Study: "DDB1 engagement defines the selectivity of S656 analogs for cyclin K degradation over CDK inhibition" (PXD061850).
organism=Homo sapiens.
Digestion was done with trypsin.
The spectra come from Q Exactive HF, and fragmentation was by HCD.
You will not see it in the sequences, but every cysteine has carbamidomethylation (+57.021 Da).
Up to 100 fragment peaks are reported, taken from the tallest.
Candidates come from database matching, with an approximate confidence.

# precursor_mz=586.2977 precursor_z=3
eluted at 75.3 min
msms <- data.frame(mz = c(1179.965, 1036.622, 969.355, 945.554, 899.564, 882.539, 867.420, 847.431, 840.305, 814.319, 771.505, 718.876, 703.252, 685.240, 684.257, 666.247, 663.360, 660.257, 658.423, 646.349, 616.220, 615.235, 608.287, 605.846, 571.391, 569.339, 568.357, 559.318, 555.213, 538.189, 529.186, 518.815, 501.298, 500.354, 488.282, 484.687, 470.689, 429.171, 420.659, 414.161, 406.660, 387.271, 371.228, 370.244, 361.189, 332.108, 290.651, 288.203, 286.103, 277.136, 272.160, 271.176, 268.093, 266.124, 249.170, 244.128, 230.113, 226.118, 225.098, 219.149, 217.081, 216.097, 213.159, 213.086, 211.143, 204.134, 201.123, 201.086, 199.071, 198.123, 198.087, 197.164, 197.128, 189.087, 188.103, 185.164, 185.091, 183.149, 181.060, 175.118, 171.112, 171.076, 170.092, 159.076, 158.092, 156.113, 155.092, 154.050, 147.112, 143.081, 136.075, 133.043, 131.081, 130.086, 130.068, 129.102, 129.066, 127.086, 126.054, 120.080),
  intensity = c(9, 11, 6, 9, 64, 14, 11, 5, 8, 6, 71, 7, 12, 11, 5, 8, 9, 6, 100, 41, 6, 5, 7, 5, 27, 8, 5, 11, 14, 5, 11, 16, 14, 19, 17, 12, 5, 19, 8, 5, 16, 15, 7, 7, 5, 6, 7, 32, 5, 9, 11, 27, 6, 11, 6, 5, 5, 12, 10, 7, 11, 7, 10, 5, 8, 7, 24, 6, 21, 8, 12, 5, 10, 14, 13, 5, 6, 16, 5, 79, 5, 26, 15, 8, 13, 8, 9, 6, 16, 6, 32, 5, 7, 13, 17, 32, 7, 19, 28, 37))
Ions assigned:
mz,ion
131.08,SA-CO internal
158.09,y(1)-NH3
159.08,SA internal
175.12,y(1)
185.16,LV-CO internal
188.10,a(2)
189.09,SE-CO internal
198.09,b(2)-H2O
199.07,b(2)-NH3
201.12,IS internal
213.16,LV internal
216.10,b(2)
217.08,SE internal
225.10,SH internal
266.12,HQ internal
271.18,y(2)-NH3
272.16,ISA internal
286.10,b(3)-NH3
288.20,y(2)
332.11,SED internal
370.24,y(3)-NH3
371.23,SALV internal
387.27,y(3)
414.16,b(4)-H2O
420.66,b(8)-H2O²⁺
484.69,b(9)-H2O²⁺
500.35,y(4)
518.82,y(9)²⁺
529.19,b(5)-H2O
571.39,y(5)
605.85,y(11)²⁺
616.22,b(6)-H2O
658.42,y(6)
663.36,y(12)²⁺
703.25,b(7)-H2O
718.88,y(13)-H2O²⁺
771.51,y(7)
840.31,b(8)-H2O
882.54,y(8)-NH3
899.56,y(8)
969.36,b(9)-NH3
1036.62,y(9)
Match: QSSEDSSHQISALVLR (99%)
Chemical formula: C72H121N23O28 | Monoisotopic mass: 1755.8751 Da | Precursor error: -2.2 ppm | Matched intensity: 54% | Bonds covered: 12 of 15 | Organism: Homo sapiens